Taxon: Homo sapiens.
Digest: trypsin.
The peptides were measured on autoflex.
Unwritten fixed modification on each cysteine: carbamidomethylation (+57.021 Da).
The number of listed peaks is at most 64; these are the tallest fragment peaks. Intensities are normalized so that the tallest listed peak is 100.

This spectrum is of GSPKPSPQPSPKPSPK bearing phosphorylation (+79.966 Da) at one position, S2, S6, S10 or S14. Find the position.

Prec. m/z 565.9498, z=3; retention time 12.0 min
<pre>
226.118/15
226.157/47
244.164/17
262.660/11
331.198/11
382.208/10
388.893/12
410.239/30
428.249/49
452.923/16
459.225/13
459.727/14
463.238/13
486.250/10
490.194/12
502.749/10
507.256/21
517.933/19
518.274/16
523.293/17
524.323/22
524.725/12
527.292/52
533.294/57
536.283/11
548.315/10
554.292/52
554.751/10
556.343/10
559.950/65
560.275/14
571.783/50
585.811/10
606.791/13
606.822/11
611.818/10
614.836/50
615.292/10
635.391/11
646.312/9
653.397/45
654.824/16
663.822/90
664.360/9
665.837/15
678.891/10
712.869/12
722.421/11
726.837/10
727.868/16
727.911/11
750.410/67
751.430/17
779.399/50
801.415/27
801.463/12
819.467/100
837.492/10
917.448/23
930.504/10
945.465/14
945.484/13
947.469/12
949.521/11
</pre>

The peptide is GSPKPSPQPS(ph)PKPSPK, with the modification on S10. A modification at S10 accounts for b6 at 554.292, y10^2 at 571.783 and b8 at 779.399, whereas one at S6 does not. Agreement with y3 at 331.198, y4 at 428.249 and y6 at 653.397 is found for S10 but not for S14. It is S10, and not S2, that fits b6 at 554.292, y12^2 at 663.822 and b8 at 779.399.

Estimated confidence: 99%
Fragment annotation: internal PQ 226.12; y2 244.16; y3 331.20; y4-H2O 410.24; y4 428.25; y8^2 459.23; y8^2 isotope 459.73; internal PSPQP 507.26; y14^3 517.93; precursor-H3PO4^3 533.29; b6-H2O 536.28; b6 554.29; y5 556.34; precursor-H2O^3 559.95; precursor-NH3^3 560.28; y10^2 571.78; b12-H3PO4^2 585.81; y11-NH3^2 606.79; y12-H3PO4^2 614.84; y11^2 615.29; y6-H2O 635.39; y6 653.40; y12-H2O^2 654.82; y12^2 663.82; y13-H3PO4^2 678.89; y7-H3PO4 722.42; b14^2 726.84; y13^2 727.87; b8 779.40; y8-H3PO4 819.47; y8 917.45; b10-H3PO4 945.48